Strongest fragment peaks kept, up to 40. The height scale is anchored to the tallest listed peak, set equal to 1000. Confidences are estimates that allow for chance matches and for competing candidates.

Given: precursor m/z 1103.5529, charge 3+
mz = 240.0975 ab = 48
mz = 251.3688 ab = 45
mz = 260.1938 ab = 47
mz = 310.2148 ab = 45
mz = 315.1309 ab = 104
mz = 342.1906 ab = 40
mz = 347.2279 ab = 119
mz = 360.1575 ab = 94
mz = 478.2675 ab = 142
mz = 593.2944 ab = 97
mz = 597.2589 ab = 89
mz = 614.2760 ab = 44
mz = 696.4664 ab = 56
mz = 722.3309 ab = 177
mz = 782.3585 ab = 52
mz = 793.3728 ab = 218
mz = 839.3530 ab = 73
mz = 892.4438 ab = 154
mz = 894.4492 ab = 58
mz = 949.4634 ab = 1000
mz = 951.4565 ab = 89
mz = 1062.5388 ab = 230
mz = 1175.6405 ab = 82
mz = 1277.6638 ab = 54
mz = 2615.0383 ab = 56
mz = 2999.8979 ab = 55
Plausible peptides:
#1 IMDAAGYEVQQASQAGADIITILGVAEDMSIK (90%)
Modified residues: none; Mass error: +1.6 ppm; Share of listed intensity explained: 70%; Source protein: 3-hexulose-6-phosphate synthase (hxlA, A0A0B6A5I4); Protein positions: 62-93; Precursor neutral mass: 3307.637 Da
Peak annotations: 260.1938 (y2), 315.1309 (internal DAAG), 347.2279 (y3), 360.1575 (b3), 478.2675 (y4), 593.2944 (y5), 793.3728 (y7), 892.4438 (y8), 949.4634 (y9), 1062.5388 (y10), 1175.6405 (y11)

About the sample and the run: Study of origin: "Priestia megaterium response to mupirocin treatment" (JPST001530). Material from Priestia megaterium NBRC 15308 = ATCC 14581 was analysed. The study examines the expression of two isoleucyl-tRNA synthetase genes (ileS1, constitutive; ileS2, stress-induced and conferring mupirocin resistance) in Priestia megaterium. Cells were grown under control conditions and with mupirocin, and their proteomes were analysed. Sample conditions: strain: NBRC 15308 (ATCC 14581). Digestion of the proteins employed trypsin. Spectrometer: Q Exactive.